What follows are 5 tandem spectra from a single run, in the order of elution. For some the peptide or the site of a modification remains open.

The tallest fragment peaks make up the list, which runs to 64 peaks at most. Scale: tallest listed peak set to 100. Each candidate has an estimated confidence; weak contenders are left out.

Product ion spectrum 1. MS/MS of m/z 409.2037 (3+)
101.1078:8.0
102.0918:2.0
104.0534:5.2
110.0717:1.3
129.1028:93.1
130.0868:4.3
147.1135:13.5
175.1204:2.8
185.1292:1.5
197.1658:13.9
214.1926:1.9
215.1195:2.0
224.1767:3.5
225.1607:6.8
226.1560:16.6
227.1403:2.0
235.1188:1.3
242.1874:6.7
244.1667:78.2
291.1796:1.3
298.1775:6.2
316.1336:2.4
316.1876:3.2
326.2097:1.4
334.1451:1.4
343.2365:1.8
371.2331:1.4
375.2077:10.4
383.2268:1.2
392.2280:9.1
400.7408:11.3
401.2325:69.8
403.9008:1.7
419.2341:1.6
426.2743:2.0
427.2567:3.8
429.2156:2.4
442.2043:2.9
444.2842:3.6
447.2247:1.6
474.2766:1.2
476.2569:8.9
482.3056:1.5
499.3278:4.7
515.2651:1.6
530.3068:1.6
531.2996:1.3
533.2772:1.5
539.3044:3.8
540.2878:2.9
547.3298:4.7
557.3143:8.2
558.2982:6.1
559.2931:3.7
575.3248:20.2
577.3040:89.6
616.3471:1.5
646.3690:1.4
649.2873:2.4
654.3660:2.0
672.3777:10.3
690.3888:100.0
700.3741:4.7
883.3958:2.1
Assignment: VGSVPHPM[Oxidation]EEK (leaning)
Ions assigned:
101.1078:8.0 Imm-K
102.0918:2.0 ?
104.0534:5.2 Imm-M
110.0717:1.3 Imm-H
129.1028:93.1 a2
130.0868:4.3 y1-NH3
147.1135:13.5 y1
175.1204:2.8 ?
185.1292:1.5 ?
197.1658:13.9 ?
214.1926:1.9 ?
215.1195:2.0 ?
224.1767:3.5 ?
225.1607:6.8 ?
226.1560:16.6 ?
227.1403:2.0 ?
235.1188:1.3 ?
242.1874:6.7 ?
244.1667:78.2 ?
291.1796:1.3 ?
298.1775:6.2 ?
316.1336:2.4 ?
316.1876:3.2 ?
326.2097:1.4 ?
334.1451:1.4 ?
343.2365:1.8 ?
371.2331:1.4 ?
375.2077:10.4 ?
383.2268:1.2 ?
392.2280:9.1 ?
400.7408:11.3 ?
401.2325:69.8 ?
403.9008:1.7 ?
419.2341:1.6 ?
426.2743:2.0 ?
427.2567:3.8 ?
429.2156:2.4 ?
442.2043:2.9 y7++
444.2842:3.6 ?
447.2247:1.6 ?
474.2766:1.2 ?
476.2569:8.9 ?
482.3056:1.5 ?
499.3278:4.7 ?
515.2651:1.6 ?
530.3068:1.6 ?
531.2996:1.3 ?
533.2772:1.5 ?
539.3044:3.8 ?
540.2878:2.9 ?
547.3298:4.7 ?
557.3143:8.2 ?
558.2982:6.1 ?
559.2931:3.7 b6-H2O
575.3248:20.2 ?
577.3040:89.6 b6
616.3471:1.5 ?
646.3690:1.4 ?
649.2873:2.4 y5
654.3660:2.0 ?
672.3777:10.3 ?
690.3888:100.0 ?
700.3741:4.7 ?
883.3958:2.1 y7
Probably mixed in: KLTTMPK (2+), giving b2 242.19, y2 244.17, b3 343.24, y3 375.21, b4 444.28, y4 476.26, b5 575.32, b6 672.38, y6 690.39

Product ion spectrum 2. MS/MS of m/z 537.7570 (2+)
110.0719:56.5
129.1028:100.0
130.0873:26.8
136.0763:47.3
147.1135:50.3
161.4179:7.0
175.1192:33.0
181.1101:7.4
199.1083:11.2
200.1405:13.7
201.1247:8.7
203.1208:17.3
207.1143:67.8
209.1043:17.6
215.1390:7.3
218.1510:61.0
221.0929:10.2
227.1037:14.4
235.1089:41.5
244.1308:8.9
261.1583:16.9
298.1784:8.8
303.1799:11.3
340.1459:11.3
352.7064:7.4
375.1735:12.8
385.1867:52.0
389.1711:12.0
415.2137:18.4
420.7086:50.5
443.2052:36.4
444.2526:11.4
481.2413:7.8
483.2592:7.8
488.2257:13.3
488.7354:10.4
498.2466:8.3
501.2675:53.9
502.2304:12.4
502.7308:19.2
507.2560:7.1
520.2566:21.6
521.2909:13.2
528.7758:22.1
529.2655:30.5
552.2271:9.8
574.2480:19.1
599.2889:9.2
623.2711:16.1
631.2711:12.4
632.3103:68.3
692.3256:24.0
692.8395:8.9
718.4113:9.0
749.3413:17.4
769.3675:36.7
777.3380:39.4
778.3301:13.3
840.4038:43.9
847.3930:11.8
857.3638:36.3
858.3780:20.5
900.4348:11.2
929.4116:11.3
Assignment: AYAHMGPEAK (confident)
Formula: C47H71N13O14S
Precursor error: +2.8 ppm
Explained intensity: 66%
Taxon: Acididesulfobacillus acetoxydans
Ions assigned:
110.0719:56.5 Imm-H
129.1028:100.0 y1-H2O
130.0873:26.8 y1-NH3
136.0763:47.3 Imm-Y
147.1135:50.3 y1
161.4179:7.0 ?
175.1192:33.0 ?
181.1101:7.4 int AH-CO
199.1083:11.2 int PE-CO
200.1405:13.7 y2-H2O
201.1247:8.7 y2-NH3
203.1208:17.3 ?
207.1143:67.8 a2
209.1043:17.6 int AH
215.1390:7.3 ?
218.1510:61.0 y2
221.0929:10.2 ?
227.1037:14.4 int PE
235.1089:41.5 b2
244.1308:8.9 ?
261.1583:16.9 ?
298.1784:8.8 ?
303.1799:11.3 ?
340.1459:11.3 int AHM
352.7064:7.4 ?
375.1735:12.8 ?
385.1867:52.0 y7++
389.1711:12.0 ?
415.2137:18.4 a4
420.7086:50.5 y8++
443.2052:36.4 b4
444.2526:11.4 y4
481.2413:7.8 ?
483.2592:7.8 y5-H2O
488.2257:13.3 ?
488.7354:10.4 ?
498.2466:8.3 ?
501.2675:53.9 y5
502.2304:12.4 y9++
502.7308:19.2 ?
507.2560:7.1 ?
520.2566:21.6 ?
521.2909:13.2 ?
528.7758:22.1 ?
529.2655:30.5 ?
552.2271:9.8 ?
574.2480:19.1 b5
599.2889:9.2 ?
623.2711:16.1 ?
631.2711:12.4 b6
632.3103:68.3 y6
692.3256:24.0 ?
692.8395:8.9 ?
718.4113:9.0 ?
749.3413:17.4 ?
769.3675:36.7 y7
777.3380:39.4 ?
778.3301:13.3 ?
840.4038:43.9 y8
847.3930:11.8 ?
857.3638:36.3 b8
858.3780:20.5 ?
900.4348:11.2 ?
929.4116:11.3 ?

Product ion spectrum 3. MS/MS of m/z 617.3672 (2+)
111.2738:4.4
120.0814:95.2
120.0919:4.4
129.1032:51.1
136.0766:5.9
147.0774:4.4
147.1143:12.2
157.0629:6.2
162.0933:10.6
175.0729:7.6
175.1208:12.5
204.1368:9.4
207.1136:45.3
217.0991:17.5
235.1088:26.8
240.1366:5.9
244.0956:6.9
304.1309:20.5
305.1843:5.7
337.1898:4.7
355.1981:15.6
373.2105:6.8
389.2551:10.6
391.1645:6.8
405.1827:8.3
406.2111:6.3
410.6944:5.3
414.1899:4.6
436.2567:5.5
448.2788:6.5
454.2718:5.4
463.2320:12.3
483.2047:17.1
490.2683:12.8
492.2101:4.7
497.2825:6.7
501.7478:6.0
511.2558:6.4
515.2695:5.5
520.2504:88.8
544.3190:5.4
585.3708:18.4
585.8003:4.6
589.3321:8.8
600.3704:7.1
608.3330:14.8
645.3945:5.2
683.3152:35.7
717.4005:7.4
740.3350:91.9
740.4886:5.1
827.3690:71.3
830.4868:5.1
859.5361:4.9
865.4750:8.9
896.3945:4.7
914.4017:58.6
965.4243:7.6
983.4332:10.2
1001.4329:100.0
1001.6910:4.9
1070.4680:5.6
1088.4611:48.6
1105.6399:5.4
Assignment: KVM[Oxidation]TIAGLKEK (fairly confident)
Formula: C54H100N14O16S
Precursor error: +2.9 ppm
Explained intensity: 11%
Taxon: Acididesulfobacillus acetoxydans
Ions assigned:
111.2738:4.4 ?
120.0814:95.2 ?
120.0919:4.4 ?
129.1032:51.1 y1-H2O
136.0766:5.9 ?
147.0774:4.4 ?
147.1143:12.2 y1
157.0629:6.2 ?
162.0933:10.6 ?
175.0729:7.6 ?
175.1208:12.5 ?
204.1368:9.4 ?
207.1136:45.3 ?
217.0991:17.5 ?
235.1088:26.8 ?
240.1366:5.9 ?
244.0956:6.9 ?
304.1309:20.5 ?
305.1843:5.7 ?
337.1898:4.7 ?
355.1981:15.6 ?
373.2105:6.8 ?
389.2551:10.6 ?
391.1645:6.8 ?
405.1827:8.3 ?
406.2111:6.3 ?
410.6944:5.3 ?
414.1899:4.6 ?
436.2567:5.5 ?
448.2788:6.5 ?
454.2718:5.4 ?
463.2320:12.3 ?
483.2047:17.1 ?
490.2683:12.8 ?
492.2101:4.7 ?
497.2825:6.7 ?
501.7478:6.0 ?
511.2558:6.4 ?
515.2695:5.5 ?
520.2504:88.8 ?
544.3190:5.4 b10++
585.3708:18.4 p-CH4SO++
585.8003:4.6 ?
589.3321:8.8 b5
600.3704:7.1 ?
608.3330:14.8 ?
645.3945:5.2 y6
683.3152:35.7 ?
717.4005:7.4 b7
740.3350:91.9 ?
740.4886:5.1 ?
827.3690:71.3 ?
830.4868:5.1 b8
859.5361:4.9 y8
865.4750:8.9 ?
896.3945:4.7 ?
914.4017:58.6 ?
965.4243:7.6 ?
983.4332:10.2 ?
1001.4329:100.0 ?
1001.6910:4.9 ?
1070.4680:5.6 ?
1088.4611:48.6 ?
1105.6399:5.4 y10
Probably mixed in: FSSSSGYGGGSSR (2+), giving y1 175.12, b2 235.11, y4 406.21, y5 463.23, y6 520.25, y7 683.32, y8 740.34, y9 827.37, y10 914.40, y11 1001.43

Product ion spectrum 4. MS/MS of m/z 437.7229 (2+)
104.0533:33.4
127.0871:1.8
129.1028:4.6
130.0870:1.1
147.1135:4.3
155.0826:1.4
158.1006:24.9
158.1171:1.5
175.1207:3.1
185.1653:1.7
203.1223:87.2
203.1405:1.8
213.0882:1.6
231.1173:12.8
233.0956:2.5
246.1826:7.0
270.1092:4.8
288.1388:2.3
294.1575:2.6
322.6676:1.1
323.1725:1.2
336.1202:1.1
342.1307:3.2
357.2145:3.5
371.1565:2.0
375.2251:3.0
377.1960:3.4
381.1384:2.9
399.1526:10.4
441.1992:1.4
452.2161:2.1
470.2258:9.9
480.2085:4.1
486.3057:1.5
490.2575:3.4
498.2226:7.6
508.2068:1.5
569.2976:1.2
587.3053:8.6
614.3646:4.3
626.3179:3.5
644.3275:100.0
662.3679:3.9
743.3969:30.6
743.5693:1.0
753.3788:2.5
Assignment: MVGPDEVK (confident)
Formula: C37H63N9O13S
Precursor error: +5.3 ppm
Explained intensity: 80%
Taxon: Acididesulfobacillus acetoxydans
Ions assigned:
104.0533:33.4 Imm-M
127.0871:1.8 int GP-CO
129.1028:4.6 y1-H2O
130.0870:1.1 y1-NH3
147.1135:4.3 y1
155.0826:1.4 int GP
158.1006:24.9 ?
158.1171:1.5 ?
175.1207:3.1 ?
185.1653:1.7 ?
203.1223:87.2 a2
203.1405:1.8 ?
213.0882:1.6 int PD
231.1173:12.8 b2
233.0956:2.5 ?
246.1826:7.0 y2
270.1092:4.8 int GPD
288.1388:2.3 b3
294.1575:2.6 y5++
322.6676:1.1 y6++
323.1725:1.2 ?
336.1202:1.1 ?
342.1307:3.2 int PDE
357.2145:3.5 y3-H2O
371.1565:2.0 ?
375.2251:3.0 y3
377.1960:3.4 ?
381.1384:2.9 ?
399.1526:10.4 int GPDE
441.1992:1.4 int PDEV
452.2161:2.1 ?
470.2258:9.9 ?
480.2085:4.1 ?
486.3057:1.5 ?
490.2575:3.4 y4
498.2226:7.6 ?
508.2068:1.5 ?
569.2976:1.2 y5-H2O
587.3053:8.6 y5
614.3646:4.3 ?
626.3179:3.5 y6-H2O
644.3275:100.0 y6
662.3679:3.9 ?
743.3969:30.6 y7
743.5693:1.0 ?
753.3788:2.5 ?

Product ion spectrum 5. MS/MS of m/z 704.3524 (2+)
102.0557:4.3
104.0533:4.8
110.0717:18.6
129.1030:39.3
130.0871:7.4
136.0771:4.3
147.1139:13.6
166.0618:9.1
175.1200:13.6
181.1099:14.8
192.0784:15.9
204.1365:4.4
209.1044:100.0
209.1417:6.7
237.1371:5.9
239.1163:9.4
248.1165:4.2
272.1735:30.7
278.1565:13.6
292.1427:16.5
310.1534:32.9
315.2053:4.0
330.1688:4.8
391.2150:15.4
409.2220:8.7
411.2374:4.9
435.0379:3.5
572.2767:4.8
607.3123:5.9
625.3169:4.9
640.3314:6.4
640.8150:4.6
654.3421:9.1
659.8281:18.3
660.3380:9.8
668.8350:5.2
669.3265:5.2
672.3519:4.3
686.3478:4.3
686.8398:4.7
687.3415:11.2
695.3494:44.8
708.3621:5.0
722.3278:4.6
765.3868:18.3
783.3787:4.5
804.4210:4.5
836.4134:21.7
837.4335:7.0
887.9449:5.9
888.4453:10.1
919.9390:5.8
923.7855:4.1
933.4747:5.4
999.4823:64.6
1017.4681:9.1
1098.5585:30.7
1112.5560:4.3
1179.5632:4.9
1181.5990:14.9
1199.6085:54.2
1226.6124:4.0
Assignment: AHTVYAGTSEIMK (confident)
Formula: C61H98N16O20S
Precursor error: +2.7 ppm
Explained intensity: 74%
Taxon: Acididesulfobacillus acetoxydans
Ions assigned:
102.0557:4.3 Imm-E
104.0533:4.8 Imm-M
110.0717:18.6 Imm-H
129.1030:39.3 y1-H2O
130.0871:7.4 y1-NH3
136.0771:4.3 Imm-Y
147.1139:13.6 y1
166.0618:9.1 ?
175.1200:13.6 ?
181.1099:14.8 a2
192.0784:15.9 ?
204.1365:4.4 ?
209.1044:100.0 b2
209.1417:6.7 ?
237.1371:5.9 ?
239.1163:9.4 int HT
248.1165:4.2 ?
272.1735:30.7 ?
278.1565:13.6 y2
292.1427:16.5 b3-H2O
310.1534:32.9 b3
315.2053:4.0 ?
330.1688:4.8 int SEI
391.2150:15.4 b4-H2O
409.2220:8.7 b4
411.2374:4.9 ?
435.0379:3.5 ?
572.2767:4.8 b5
607.3123:5.9 y5
625.3169:4.9 b6-H2O
640.3314:6.4 ?
640.8150:4.6 ?
654.3421:9.1 ?
659.8281:18.3 y12-H2O++
660.3380:9.8 ?
668.8350:5.2 y12++
669.3265:5.2 ?
672.3519:4.3 ?
686.3478:4.3 ?
686.8398:4.7 ?
687.3415:11.2 ?
695.3494:44.8 p-H2O++
708.3621:5.0 y6
722.3278:4.6 ?
765.3868:18.3 y7
783.3787:4.5 b8-H2O
804.4210:4.5 ?
836.4134:21.7 y8
837.4335:7.0 ?
887.9449:5.9 ?
888.4453:10.1 ?
919.9390:5.8 ?
923.7855:4.1 ?
933.4747:5.4 ?
999.4823:64.6 y9
1017.4681:9.1 b10
1098.5585:30.7 y10
1112.5560:4.3 b11-H2O
1179.5632:4.9 ?
1181.5990:14.9 y11-H2O
1199.6085:54.2 y11
1226.6124:4.0 ?

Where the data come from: Species sampled: Acididesulfobacillus acetoxydans. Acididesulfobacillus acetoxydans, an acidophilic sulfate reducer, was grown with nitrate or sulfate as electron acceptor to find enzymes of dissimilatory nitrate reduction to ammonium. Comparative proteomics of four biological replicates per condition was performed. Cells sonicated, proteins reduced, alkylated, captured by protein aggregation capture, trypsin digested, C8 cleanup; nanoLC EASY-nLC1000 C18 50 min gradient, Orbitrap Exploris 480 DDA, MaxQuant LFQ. Conditions of this sample: strain: DSM 29876; material: cells; medium: anoxic basal medium with glycerol and yeast extract; time: mid-exponential phase; treatment: nitrate as electron acceptor (20 mM nitrate). The proteins underwent trypsin digestion. Run on Orbitrap Exploris 480, fragmented with HCD.